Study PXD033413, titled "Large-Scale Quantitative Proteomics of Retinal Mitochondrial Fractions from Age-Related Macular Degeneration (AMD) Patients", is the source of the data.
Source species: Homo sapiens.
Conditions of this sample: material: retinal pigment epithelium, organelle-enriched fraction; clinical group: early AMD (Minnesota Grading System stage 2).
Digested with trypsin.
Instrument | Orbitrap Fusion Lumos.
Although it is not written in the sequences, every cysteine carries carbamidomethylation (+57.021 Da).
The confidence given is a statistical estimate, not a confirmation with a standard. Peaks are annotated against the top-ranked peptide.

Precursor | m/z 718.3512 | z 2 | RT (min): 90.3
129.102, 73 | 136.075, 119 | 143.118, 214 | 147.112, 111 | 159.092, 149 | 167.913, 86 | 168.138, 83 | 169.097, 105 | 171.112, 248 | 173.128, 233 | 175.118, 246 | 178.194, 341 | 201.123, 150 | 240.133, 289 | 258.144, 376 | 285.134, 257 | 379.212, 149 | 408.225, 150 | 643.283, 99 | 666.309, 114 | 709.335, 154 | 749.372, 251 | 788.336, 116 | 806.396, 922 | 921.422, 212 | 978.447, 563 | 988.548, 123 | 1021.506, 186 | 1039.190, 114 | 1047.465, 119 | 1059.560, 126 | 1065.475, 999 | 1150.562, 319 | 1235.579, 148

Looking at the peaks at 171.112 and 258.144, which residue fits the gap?
Gap of 87.032 observed, consistent with residue mass 87.032 for serine (S).

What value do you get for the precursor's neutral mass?
The m/z less the proton mass (1.00728), all multiplied by 2, is 1434.688 Da.

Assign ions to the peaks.
175.118 is y1+, 379.212 is y3+, 749.372 is y6+, 806.396 is y7+, 921.422 is y8+, 978.447 is y9+, 1065.475 is y10+, 171.112 is b2+, 258.144 is b3+, 1047.465 is y10-H2O+, 240.133 is b3-H2O+, 143.118 is a2+, 173.128 is internal-LS-CO, 201.123 is internal-LS

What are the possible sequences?
- GLSISGN(+0.98)GPCLGFR - 99%

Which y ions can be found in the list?
y1, y3, y6, y7, y8, y9 and y10.